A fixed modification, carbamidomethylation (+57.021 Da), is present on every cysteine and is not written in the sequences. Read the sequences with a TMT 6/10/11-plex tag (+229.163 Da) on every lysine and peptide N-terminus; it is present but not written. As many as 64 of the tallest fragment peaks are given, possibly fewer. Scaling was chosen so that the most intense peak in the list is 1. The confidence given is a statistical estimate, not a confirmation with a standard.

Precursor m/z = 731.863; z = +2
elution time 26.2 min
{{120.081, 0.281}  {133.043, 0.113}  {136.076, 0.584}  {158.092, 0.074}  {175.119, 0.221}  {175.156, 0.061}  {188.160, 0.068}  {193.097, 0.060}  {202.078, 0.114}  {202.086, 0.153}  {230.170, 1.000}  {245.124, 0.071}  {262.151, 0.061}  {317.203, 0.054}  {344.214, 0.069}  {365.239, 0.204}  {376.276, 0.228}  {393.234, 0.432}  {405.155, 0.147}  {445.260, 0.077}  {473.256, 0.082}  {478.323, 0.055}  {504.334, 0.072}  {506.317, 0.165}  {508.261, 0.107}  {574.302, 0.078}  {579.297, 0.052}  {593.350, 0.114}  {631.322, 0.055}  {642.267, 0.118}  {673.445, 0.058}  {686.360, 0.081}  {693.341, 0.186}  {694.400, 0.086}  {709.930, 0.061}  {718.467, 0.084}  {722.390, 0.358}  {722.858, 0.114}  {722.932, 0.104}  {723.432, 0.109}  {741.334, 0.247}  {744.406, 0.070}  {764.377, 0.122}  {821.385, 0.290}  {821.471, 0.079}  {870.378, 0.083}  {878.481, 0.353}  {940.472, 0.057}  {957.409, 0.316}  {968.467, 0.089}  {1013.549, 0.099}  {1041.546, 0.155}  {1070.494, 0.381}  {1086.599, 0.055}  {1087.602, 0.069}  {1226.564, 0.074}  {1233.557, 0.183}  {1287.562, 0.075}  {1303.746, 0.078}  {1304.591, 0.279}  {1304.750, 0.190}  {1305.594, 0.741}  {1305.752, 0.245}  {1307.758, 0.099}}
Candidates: {"YLSEVGYCSR": "secure, 99%"}
Modifications: only the fixed ones
Calculated monoisotopic mass: 1461.7125 Da
Backbone bonds with an ion: 9 of 9
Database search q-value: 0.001
Neutral mass: 1461.711 Da
Assigned peaks: 133.04 = imm C(cam), 136.08 = imm Y, 158.09 = y1-NH3, 175.12 = y1, 230.17 = cleaved tag, 245.12 = y2-NH3, 262.15 = y2, 365.24 = a1, 393.23 = b1, 405.16 = y3-NH3, 478.32 = a2, 506.32 = b2, 593.35 = b3, 642.27 = y5, 694.40 = a4, 722.39 = b4, 722.86 = precursor-H2O^2+, 741.33 = y6, 870.38 = y7, 878.48 = b6, 957.41 = y8, 1013.55 = a7, 1041.55 = b7, 1070.49 = y9

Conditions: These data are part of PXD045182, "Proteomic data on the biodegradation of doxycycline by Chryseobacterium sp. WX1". The sample originates from Chryseobacterium sp. P567. The sample: strain: WX1; material: cells; time: 24 h; medium: doxycycline degradation medium. Proteolysis: trypsin. How were the spectra acquired? On Orbitrap Exploris 480, using HCD.